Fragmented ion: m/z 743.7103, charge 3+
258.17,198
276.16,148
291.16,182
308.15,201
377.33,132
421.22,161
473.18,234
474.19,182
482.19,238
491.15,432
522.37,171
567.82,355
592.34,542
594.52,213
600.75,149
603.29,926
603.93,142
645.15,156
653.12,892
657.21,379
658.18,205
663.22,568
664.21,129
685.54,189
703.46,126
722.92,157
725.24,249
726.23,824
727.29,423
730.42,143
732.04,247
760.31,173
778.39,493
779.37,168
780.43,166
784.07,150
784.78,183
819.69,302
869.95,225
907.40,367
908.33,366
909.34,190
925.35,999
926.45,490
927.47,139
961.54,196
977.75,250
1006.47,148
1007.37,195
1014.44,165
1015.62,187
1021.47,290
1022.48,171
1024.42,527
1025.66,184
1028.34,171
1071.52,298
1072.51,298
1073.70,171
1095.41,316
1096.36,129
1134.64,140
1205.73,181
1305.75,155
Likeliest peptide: (cam)-SYLTKEGGQIAVFDATNTTR (70%) / something unlisted (30%)
Neutral mass: 2228.109 Da
Peak identities:
y2	276.16
y4	491.15
y5	592.34
y6	663.22
y7	778.39
y8	925.35
y9	1024.42
y10	1095.41
y18^2	961.54
b2	308.15
b3	421.22
b9	1021.47
b10	1134.64
b10^2	567.82
b11^2	603.29
b12^2	653.12
b14^2	784.07
b15^2	819.69
b16^2	869.95
b18^2	977.75
y4-18	473.18
y7-18	760.31
y8-18	907.40
y9-18	1006.47
y9-17	1007.37
b13^2 or y14^2	726.23
y6 iso1	664.21
y8 iso1	926.45
b9 iso1	1022.48
y10 iso1	1096.36

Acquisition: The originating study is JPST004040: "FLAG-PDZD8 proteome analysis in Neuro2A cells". The sample originates from Mus musculus. The sample: strain: Neuro2A; material: cells; extract: anti-FLAG immunoprecipitate, SDS-PAGE gel. The protein sample was treated with trypsin for digestion. Spectra were acquired by CID fragmentation; the instrument was LTQ Orbitrap. Fragments were measured at unit resolution, so match them within 0.5 m/z.